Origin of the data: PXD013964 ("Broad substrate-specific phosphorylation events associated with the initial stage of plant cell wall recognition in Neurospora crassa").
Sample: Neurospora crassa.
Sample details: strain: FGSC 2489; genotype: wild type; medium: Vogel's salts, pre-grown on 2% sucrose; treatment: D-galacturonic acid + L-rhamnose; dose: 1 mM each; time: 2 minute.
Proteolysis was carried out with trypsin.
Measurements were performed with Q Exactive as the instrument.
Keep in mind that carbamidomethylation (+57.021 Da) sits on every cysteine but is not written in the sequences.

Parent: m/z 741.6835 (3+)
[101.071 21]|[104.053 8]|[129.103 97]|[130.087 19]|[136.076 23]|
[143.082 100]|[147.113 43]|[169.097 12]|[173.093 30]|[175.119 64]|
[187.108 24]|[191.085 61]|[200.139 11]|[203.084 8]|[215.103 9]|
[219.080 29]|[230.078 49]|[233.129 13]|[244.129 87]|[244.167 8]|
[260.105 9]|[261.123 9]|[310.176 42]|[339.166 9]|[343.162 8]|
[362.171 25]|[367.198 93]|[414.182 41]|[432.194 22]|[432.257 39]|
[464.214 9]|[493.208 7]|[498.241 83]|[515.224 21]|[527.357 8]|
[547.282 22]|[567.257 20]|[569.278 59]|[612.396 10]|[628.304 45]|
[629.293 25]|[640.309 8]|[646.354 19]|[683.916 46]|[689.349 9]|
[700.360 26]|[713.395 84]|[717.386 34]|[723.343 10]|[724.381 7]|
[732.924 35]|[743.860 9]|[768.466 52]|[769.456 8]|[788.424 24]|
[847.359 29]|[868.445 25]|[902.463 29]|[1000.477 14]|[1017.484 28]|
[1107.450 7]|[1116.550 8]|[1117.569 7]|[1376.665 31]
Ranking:
- SMDDAAKQPYVDNAAVDKER - 0.99
Formula: C92H147N27O35S; Mass error: +0.6 ppm; Backbone bonds with an ion: 12 of 19; Taxon: Neurospora crassa; Neutral mass: 2222.029 Da
Annotation: y1 at 175.119 | a2 at 191.085 | y3 at 432.257 | y6 at 717.386 | y12 at 1376.665 | y8 at 902.463 | b2 at 219.080 | b8 at 847.359 | y9 at 1017.484 | y6-NH3 at 700.360 | y7 at 788.424 | immonium Y at 136.076 | y4 at 547.282 | immonium Q at 101.071 | y5 at 646.354 | y9-NH3 at 1000.477 | y13-H2O²⁺ at 743.860 | y10 at 1116.550 | y11²⁺ at 640.309 | immonium M at 104.053